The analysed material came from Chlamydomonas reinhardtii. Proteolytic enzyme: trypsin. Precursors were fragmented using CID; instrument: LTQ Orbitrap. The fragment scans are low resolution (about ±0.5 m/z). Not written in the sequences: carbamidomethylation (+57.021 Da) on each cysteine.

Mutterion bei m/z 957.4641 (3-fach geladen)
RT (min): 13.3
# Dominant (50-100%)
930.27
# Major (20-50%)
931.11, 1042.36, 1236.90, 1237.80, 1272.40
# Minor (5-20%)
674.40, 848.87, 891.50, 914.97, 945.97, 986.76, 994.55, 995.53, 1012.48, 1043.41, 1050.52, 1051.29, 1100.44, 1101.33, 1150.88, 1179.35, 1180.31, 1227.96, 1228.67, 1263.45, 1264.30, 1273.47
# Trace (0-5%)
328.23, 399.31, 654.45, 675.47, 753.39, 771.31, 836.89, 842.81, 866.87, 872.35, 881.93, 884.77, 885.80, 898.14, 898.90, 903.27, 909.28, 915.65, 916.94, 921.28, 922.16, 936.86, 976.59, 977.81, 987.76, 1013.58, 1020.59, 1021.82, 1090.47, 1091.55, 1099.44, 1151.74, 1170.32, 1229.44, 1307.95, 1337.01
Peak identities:
ion	m/z
b5+	328.23
b6+	399.31
y6+	674.40
y6+ iso1	675.47
b10-H2O+	753.39
b10+	771.31
y24+++	848.87
y27+++	914.97
y17++	930.27
y18++	986.76
b12-H2O+	994.55
b12+	1012.48
b12+ iso1	1013.58
y9+	1020.59
y19++	1050.52
y20++	1100.44
y21++	1150.88
y22++	1179.35
y23++	1236.90
y24++	1272.40
Rank 1: GAAGAAN(+0.98)GTVQLPPYAHTTAAM(+15.99)QPSQQSK
Posterior probability: 80%